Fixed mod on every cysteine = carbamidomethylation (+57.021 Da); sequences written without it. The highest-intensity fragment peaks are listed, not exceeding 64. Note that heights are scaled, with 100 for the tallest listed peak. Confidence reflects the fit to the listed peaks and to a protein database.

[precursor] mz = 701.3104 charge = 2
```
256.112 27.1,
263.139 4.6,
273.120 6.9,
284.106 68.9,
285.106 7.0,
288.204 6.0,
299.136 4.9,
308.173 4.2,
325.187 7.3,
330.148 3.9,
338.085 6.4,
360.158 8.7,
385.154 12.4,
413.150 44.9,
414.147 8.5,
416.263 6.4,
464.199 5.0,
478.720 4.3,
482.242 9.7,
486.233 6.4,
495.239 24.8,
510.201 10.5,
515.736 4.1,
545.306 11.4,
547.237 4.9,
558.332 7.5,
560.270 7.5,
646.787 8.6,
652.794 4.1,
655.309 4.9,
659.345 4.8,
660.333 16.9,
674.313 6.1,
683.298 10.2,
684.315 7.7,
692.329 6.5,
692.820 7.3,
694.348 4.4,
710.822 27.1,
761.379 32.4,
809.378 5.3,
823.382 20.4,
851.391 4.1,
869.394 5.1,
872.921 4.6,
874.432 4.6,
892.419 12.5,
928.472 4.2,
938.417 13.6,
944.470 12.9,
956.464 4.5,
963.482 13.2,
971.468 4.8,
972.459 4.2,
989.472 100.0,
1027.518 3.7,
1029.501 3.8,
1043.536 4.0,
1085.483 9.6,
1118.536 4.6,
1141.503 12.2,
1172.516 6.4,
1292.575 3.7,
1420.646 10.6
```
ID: GATSFDEMTDLSK - 0.90
Modified residues: none
Formula: C58H92N14O24S
Error: -4.8 ppm
Matched intensity: 8%
Bonds covered: 5 of 12
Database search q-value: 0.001
Protein's organism: Myxococcus xanthus
Measured neutral mass: 1400.606 Da
Residues whose order the peaks leave open: G1-T3, M8-K13
Fragment annotation:
  299.136 b4-H2O
  694.348 y6
  823.382 y7
  938.417 y8
  1085.483 y9
  1172.516 y10

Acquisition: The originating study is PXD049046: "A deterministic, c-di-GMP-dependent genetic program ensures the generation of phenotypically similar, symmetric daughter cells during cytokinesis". Sample species: Myxococcus xanthus. Conditions of this sample: material: cells; treatment: biotin 100 µM and cephalexin 35 µg/ml; time: 4 h; medium: 1% CTT liquid medium; extract: streptavidin enrichment of biotinylated proteins, on-bead tryptic digest. enzyme=trypsin. Run on Orbitrap Exploris 480, fragmented with HCD.